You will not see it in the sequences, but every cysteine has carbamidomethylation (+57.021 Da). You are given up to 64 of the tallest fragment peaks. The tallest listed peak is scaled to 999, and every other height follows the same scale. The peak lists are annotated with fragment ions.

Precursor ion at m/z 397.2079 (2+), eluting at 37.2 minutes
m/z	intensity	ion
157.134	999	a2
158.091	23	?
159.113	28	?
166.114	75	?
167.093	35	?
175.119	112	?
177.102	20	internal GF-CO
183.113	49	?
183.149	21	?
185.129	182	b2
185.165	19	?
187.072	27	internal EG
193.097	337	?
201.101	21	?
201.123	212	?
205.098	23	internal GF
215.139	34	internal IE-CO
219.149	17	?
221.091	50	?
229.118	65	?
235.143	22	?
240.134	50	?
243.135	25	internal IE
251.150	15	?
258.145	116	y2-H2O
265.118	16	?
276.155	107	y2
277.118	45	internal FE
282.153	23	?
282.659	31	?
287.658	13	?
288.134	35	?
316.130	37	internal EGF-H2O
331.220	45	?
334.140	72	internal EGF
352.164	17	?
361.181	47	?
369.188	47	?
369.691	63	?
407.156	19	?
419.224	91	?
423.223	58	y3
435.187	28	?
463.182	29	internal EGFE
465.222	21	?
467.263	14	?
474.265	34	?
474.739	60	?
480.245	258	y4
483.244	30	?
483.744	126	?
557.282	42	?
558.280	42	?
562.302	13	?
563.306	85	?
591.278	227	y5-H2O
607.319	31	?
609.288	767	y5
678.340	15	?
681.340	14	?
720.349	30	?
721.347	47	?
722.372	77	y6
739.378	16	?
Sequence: AIEGFEK (very strong)
Modified residues: none
Molecular formula: C36H56N8O12
Calculated monoisotopic mass: 792.4018 Da
Precursor mass error: -0.7 ppm
Intensity explained: 58%
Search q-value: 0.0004
Residues the ladder does not order: E6-K7

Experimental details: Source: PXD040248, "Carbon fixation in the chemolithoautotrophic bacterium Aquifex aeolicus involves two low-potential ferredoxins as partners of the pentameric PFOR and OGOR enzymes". The origin of the sample is Aquifex aeolicus. Recorded for this sample: strain: VF5; material: cells; medium: SME mineral medium with H2/CO2 and thiosulfate; time: late exponential phase; extract: soluble fraction. Protease: trypsin. Mass spectrometer: Q Exactive. Fragmentation method: HCD.